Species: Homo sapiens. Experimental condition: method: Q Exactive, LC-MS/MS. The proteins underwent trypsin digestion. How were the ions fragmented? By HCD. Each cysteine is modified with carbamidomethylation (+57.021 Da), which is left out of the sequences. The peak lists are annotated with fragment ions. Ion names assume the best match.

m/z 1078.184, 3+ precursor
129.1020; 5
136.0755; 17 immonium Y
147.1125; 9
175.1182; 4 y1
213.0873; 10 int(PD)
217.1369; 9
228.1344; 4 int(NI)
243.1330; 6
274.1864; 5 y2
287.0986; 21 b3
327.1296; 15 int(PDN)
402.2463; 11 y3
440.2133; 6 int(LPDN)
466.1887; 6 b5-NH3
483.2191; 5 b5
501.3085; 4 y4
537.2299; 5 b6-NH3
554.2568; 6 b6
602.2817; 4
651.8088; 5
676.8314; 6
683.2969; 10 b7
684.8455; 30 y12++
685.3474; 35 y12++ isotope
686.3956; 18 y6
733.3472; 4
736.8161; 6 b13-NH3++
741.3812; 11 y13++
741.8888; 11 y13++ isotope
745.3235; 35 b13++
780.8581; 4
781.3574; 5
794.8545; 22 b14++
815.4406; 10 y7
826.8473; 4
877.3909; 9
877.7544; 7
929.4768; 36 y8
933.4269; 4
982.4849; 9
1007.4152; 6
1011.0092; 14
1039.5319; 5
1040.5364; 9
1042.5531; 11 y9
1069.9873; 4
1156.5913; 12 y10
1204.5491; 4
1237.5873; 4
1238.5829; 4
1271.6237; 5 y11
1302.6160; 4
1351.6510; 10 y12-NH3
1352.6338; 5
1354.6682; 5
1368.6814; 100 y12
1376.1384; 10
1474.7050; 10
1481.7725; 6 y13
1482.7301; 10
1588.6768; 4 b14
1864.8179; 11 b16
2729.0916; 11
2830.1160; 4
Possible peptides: {"N(deam)GNPVAENFRMEEVYLPDNINEGQVQVR": 0.65, "NGN(deam)PVAENFRMEEVYLPDNINEGQVQVR": 0.35}
Localization is not certain.